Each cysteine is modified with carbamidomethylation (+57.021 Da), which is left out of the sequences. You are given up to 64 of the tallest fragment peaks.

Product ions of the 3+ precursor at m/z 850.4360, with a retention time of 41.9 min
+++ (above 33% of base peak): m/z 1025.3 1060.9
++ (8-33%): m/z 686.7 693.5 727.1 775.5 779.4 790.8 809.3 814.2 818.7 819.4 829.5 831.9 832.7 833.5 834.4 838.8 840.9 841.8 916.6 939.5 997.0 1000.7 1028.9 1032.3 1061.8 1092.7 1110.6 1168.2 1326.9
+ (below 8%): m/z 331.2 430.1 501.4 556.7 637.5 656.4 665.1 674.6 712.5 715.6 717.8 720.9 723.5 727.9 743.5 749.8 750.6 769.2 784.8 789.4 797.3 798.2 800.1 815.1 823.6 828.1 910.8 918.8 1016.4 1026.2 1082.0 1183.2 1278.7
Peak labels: 1060.9: y21(2+), 1025.3: y20(2+), 939.5: y18(2+), 997.0: y19(2+), 809.3: y15(2+) or b17(2+), 814.2: b9-NH3, 331.2: b3, 910.8: y17(2+), 501.4: b5, 723.5: y13(2+), 430.1: b4, 800.1: b17-H2O(2+), 715.6: y6
Peptide matches:
  TNDVAGDGTTTATVLAQAM(+15.99)IREGLK - high
Modifications: oxidation on M19; Chemical formula: C105H181N31O40S; Monoisotopic mass: 2548.2803 Da; Mass error: +2.3 ppm; Bonds covered: 8 of 24; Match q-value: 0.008; Observed mass: 2548.286 Da

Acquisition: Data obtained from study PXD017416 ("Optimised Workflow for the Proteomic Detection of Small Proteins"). The sample derives from Bacillus subtilis subsp. subtilis str. 168. The sample: strain: 168 trp+; material: cells (intracellular proteins); extract: Lys-C digest; method: LTQ Orbitrap Elite, CID. Which fragmentation method? CID. Fragment m/z values are accurate only to about 0.5.